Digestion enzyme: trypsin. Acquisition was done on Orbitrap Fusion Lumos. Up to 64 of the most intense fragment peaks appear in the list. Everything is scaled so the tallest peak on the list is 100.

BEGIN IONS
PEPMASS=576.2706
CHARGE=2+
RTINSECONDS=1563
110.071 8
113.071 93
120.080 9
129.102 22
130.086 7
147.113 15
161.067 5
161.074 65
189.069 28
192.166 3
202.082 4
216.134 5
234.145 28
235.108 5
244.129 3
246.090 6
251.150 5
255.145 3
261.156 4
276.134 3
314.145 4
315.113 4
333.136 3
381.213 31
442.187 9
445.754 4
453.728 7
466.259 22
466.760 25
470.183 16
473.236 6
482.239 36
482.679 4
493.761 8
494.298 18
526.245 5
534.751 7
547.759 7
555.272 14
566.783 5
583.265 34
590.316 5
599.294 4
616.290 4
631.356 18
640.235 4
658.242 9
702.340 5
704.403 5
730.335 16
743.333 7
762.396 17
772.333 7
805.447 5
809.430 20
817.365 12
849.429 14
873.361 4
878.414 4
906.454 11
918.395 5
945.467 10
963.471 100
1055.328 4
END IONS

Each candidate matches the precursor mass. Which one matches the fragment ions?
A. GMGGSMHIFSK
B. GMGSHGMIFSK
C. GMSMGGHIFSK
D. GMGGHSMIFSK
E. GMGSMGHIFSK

Choice A (GMGGSMHIFSK). Count of matched b and y ions: 16 for A, 14 for B, 11 for C, 14 for D and 14 for E.

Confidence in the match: very high
Peaks accounted for: {"imm. H": 110.07, "imm. F": 120.08, "y1-H2O": 129.10, "y1-NH3": 130.09, "y1": 147.11, "a2": 161.07, "b2": 189.07, "internal-GGS": 202.08, "y2-H2O": 216.13, "y2": 234.15, "internal-FS": 235.11, "b3": 246.09, "internal-HI": 251.15, "y3": 381.21, "y8++": 453.73, "y9-H2O++": 473.24, "y9++": 482.24, "y4": 494.30, "y10++": 547.76, "y5": 631.36, "b7-H2O": 640.24, "b7": 658.24, "y6": 762.40, "y7": 849.43, "y8": 906.45, "b9": 918.40, "y9-H2O": 945.47, "y9": 963.47}